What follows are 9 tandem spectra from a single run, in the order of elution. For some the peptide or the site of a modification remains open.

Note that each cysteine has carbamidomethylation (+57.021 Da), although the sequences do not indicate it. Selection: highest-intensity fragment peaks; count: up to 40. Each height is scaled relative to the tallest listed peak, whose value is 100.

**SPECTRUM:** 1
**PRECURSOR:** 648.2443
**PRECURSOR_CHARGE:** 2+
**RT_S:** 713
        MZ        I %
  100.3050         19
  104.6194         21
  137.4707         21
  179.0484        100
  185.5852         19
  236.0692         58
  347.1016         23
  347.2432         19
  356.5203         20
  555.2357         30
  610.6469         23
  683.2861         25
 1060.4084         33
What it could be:
1) AMHQSQTM[Oxidation]EGC: 0.80
2) AM[Oxidation]HQSQTMEGC: 0.05
Localization is not certain.
Precursor neutral mass: 1294.474 Da
Ions assigned, assuming the first:
y1: 179.05
y2: 236.07
y3-H2O: 347.10
b5: 555.24
b6: 683.29
b9: 1060.41

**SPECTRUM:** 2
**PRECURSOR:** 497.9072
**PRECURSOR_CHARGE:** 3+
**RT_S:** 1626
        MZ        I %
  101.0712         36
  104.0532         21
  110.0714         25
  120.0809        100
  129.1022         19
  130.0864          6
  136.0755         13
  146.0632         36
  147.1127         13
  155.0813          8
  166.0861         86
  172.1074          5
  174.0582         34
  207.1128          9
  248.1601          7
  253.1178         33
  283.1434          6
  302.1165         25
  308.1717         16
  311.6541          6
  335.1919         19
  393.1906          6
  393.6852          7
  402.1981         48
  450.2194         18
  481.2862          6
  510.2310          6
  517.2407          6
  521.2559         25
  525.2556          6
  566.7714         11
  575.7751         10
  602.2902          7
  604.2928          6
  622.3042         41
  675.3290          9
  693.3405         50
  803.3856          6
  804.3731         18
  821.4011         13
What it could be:
1) VAHSDKPGSTSTASF: 0.80
Precursor neutral mass: 1490.700 Da
Ions assigned:
imm(H): 110.07
imm(F): 120.08
y1: 166.09
y2: 253.12
b3: 308.17
b5: 510.23
b11-H2O 2+: 525.26
b12-H2O 2+: 575.78

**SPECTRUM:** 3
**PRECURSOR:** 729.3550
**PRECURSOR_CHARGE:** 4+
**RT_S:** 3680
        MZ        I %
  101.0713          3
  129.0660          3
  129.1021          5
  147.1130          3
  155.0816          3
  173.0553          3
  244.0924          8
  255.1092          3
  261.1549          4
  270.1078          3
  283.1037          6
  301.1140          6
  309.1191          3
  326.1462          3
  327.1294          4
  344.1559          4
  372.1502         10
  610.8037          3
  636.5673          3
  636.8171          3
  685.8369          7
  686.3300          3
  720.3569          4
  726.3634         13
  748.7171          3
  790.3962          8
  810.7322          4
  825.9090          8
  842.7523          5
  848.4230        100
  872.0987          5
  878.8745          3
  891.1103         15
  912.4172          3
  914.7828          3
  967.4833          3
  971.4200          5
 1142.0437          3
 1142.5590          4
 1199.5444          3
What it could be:
1) GDAGAP[Oxidation]GERGPP[Oxidation]GLAGAP[Oxidation]GLRGGAGPP[Oxidation]GP[Oxidation]EGGK: 0.15
2) GDAGAP[Oxidation]GERGPP[Oxidation]GLAGAP[Oxidation]GLRGGAGP[Oxidation]P[Oxidation]GPEGGK: 0.15
Localization is not certain.
Precursor neutral mass: 2913.391 Da
Ions assigned, assuming the first:
internal AG-CO: 101.07
internal AG: 129.07
y1-H2O: 129.10
y1: 147.11
internal GP: 155.08
b2: 173.06
b3: 244.09
y3: 261.15
b4-H2O: 283.10
b4: 301.11
a5: 344.16
b5: 372.15
y16 2+: 726.36
y25 3+: 748.72
y18 2+: 790.40
y27 3+: 810.73
y19 2+: 825.91
y28 3+: 848.42
y29 3+: 872.10
y30 3+: 891.11
y31 3+: 914.78
y22 2+: 967.48

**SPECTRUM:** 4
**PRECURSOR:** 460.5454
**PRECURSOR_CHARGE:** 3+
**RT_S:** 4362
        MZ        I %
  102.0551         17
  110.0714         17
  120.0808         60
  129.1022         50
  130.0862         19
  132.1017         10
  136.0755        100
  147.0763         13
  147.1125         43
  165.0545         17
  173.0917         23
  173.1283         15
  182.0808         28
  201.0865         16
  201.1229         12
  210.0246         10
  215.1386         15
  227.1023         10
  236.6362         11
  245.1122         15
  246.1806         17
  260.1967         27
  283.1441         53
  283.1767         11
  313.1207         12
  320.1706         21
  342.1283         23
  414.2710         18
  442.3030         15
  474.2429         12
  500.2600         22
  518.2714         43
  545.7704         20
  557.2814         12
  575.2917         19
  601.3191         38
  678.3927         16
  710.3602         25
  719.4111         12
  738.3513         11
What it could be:
1) SSDPSHMVASFSK: 0.60
2) VTQCDEENGTVK: 0.05
The fragments do not clearly separate these candidates.
Precursor neutral mass: 1378.614 Da
Ions assigned, assuming the first:
imm(H): 110.07
imm(F): 120.08
y1-H2O: 129.10
y1-NH3: 130.09
a2: 147.08
y1: 147.11
y10 2+: 545.77

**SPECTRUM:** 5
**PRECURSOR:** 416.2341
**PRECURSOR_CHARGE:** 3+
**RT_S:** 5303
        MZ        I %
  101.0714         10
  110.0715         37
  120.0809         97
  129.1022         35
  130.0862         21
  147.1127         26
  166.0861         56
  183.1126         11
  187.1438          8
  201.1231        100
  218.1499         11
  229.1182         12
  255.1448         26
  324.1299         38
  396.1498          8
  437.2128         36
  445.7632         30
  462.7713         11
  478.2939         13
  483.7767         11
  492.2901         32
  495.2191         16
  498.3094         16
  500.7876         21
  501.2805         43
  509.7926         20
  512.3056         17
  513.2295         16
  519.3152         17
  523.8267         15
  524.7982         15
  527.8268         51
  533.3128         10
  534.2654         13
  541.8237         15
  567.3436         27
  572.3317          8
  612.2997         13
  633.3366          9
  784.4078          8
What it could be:
1) DLQGQLRFAAK: 0.80
Precursor neutral mass: 1245.680 Da
Ions assigned:
imm(Q): 101.07
imm(F): 120.08
y1-H2O: 129.10
y1-NH3: 130.09
y1: 147.11
a2: 201.12
y2: 218.15
b2: 229.12
y8 2+: 445.76
y9-NH3 2+: 501.28
y9 2+: 509.79

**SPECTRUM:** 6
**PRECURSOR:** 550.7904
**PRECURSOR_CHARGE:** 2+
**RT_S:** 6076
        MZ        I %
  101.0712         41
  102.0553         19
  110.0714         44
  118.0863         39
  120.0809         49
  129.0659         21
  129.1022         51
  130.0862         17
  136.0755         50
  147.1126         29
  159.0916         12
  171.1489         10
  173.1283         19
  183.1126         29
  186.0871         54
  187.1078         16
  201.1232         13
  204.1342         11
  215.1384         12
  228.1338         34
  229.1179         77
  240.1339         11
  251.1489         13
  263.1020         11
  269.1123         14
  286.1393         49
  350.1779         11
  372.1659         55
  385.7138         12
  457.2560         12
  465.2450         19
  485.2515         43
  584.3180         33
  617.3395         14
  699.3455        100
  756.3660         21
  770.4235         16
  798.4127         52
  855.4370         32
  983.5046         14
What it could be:
1) YAHLVDVGQV: 0.99
Formula: C50H77N13O15
Bond coverage: 7 of 9
Precursor neutral mass: 1099.566 Da
Residues the ladder does not order: Y1-H3
Ions assigned:
imm(Q): 101.07
imm(H): 110.07
y1: 118.09
imm(Y): 136.08
internal GQ: 186.09
y2-H2O: 228.13
y2-NH3: 229.12
internal HL: 251.15
y3-NH3: 286.14
b6 2+: 350.18
b3: 372.17
a4: 457.26
internal HLVD: 465.25
b4: 485.25
b5: 584.32
b6: 699.35
a7: 770.42
b7: 798.41
b8: 855.44
b9: 983.50

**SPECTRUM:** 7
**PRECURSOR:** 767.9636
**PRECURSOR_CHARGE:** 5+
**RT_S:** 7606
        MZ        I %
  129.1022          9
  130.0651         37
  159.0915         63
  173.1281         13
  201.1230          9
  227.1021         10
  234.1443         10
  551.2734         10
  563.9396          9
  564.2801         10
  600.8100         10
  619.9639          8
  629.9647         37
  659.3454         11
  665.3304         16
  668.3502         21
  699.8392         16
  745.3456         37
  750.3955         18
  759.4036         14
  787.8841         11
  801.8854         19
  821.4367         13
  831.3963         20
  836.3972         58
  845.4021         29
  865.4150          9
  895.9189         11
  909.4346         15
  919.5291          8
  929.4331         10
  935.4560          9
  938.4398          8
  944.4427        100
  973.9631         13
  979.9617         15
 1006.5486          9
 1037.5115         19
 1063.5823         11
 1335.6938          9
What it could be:
1) AELREHEHVVECISWAPESSYSSISEATGSETKK with an M+2 precursor: 0.90
Formula: C163H253N45O60S
Bond coverage: 15 of 33
Precursor neutral mass: 3834.782 Da (M+2 peak)
Residues the ladder does not order: A1-E7, H8-V9, S20-I24, S25-E26, T28-K34
Ions assigned:
y1-H2O: 129.10
imm(W): 159.09
internal IS-CO: 173.13
internal IS: 201.12
internal PE: 227.10
b9 2+: 551.27
b14 3+: 563.94
b10 2+: 600.81
y18 3+: 629.96
b11 2+: 665.33
b12 2+: 745.35
y7: 750.40
y15 2+: 787.88
b13 2+: 801.89
y8: 821.44
y16 2+: 831.40
b14-H2O 2+: 836.40
b14 2+: 845.40
b7: 865.42
y17 2+: 895.92
b15-H2O 2+: 929.43
b15 2+: 938.44
y18 2+: 944.44
b16 2+: 973.96
y19 2+: 979.96
y10: 1037.51

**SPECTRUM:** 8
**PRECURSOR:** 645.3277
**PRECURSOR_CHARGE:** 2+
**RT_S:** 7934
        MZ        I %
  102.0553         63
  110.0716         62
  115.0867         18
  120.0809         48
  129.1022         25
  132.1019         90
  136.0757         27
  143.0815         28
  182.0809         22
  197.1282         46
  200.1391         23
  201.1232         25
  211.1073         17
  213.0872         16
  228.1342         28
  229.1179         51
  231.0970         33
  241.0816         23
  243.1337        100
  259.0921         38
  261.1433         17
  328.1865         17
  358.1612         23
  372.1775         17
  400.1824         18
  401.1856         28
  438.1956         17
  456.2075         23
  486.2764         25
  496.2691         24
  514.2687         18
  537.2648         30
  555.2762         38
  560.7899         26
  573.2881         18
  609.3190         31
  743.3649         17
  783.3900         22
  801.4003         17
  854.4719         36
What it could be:
1) AAETTVVEVEEI: 0.90
Formula: C55H92N12O23
Bond coverage: 5 of 11
Precursor neutral mass: 1288.641 Da
Residues the ladder does not order: E3-V6, V7-E8, V9-E10
Ions assigned:
imm(E): 102.06
a2: 115.09
y1: 132.10
b2: 143.08
y2-H2O: 243.13
y2: 261.14
internal VVE: 328.19
internal EVE: 358.16
y3-H2O: 372.18
b5-H2O: 456.21
b6-H2O: 555.28
b6: 573.29
b8-H2O: 783.39
b8: 801.40

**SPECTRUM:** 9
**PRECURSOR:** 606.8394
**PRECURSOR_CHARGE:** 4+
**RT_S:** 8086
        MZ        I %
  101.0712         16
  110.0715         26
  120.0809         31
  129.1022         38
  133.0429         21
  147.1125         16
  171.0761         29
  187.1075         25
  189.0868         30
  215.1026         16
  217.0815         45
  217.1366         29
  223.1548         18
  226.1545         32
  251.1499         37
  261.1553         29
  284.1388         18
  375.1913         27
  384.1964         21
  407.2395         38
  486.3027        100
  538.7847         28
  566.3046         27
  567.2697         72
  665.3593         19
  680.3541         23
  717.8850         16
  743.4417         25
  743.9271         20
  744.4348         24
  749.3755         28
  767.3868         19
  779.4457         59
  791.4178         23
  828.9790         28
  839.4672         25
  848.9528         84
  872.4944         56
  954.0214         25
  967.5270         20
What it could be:
1) HLGVCISVANNRLFVGSIPKNK with an M+1 precursor: 0.99
Formula: C107H179N33O29S
Bond coverage: 13 of 21
Precursor neutral mass: 2423.328 Da (M+1 peak)
Residues the ladder does not order: H1-L2, G3-V4, N10-L13, G16-I18, P19-K20
Ions assigned:
imm(H): 110.07
imm(F): 120.08
y1-H2O: 129.10
imm(C(cam)): 133.04
y1: 147.11
internal SV: 187.11
a2: 223.15
internal PK: 226.15
b2: 251.15
y2: 261.16
b5 2+: 284.14
b7-H2O 2+: 375.19
b7 2+: 384.20
b4: 407.24
y4: 486.30
b5: 567.27
b6: 680.35
b13 2+: 717.89
y7: 743.44
y13 2+: 743.93
y13 2+ 13C: 744.43
b7-H2O: 749.38
b7: 767.39
y14 2+: 779.45
b14 2+: 791.42
y15 2+: 828.98
y16 2+: 872.49

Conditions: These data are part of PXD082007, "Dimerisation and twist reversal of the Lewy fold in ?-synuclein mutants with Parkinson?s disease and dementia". The sample derives from Homo sapiens. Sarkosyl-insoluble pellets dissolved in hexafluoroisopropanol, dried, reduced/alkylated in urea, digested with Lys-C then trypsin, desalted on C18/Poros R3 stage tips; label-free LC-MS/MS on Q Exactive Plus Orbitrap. The sample: material: brain; extract: sarkosyl-insoluble fraction; method: label-free LC-MS/MS, Q Exactive Plus. The proteins had been digested by trypsin. The fragmentation method was HCD.